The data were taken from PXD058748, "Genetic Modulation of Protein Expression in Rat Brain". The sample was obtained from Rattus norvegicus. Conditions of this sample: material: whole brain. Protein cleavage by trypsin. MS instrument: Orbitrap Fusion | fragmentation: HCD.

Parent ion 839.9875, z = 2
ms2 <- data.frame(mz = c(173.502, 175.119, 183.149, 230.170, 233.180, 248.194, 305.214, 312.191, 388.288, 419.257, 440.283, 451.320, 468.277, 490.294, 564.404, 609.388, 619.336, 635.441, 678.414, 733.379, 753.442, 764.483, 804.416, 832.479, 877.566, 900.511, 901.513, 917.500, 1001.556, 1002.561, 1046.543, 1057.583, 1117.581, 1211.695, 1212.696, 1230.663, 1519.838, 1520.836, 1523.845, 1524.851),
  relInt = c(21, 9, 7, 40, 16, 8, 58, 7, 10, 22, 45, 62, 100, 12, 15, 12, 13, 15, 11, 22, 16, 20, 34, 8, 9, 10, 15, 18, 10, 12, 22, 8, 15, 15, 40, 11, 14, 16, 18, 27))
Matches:
- [TMTpro]-YPLTFGSGTK[TMTpro] (99%)
Molecular formula: C66[13C]14H125N13[15N]4O21
Intensity explained: 43%
Protein match: Anti-F4/80 kappa light chain variable region (A0A142BM04)
Organism: Rattus norvegicus
Stretches of unproven order: P2-L3, G6-S7, G8-T9
Peak identities: b1 468.277, y1 451.320, whole tag 305.214, a1 440.283, y5 753.442, y9 1211.695, y3 609.388, y7 isotope 1002.561, b3 678.414, y6 900.511, y7 1001.556, int PLT 312.191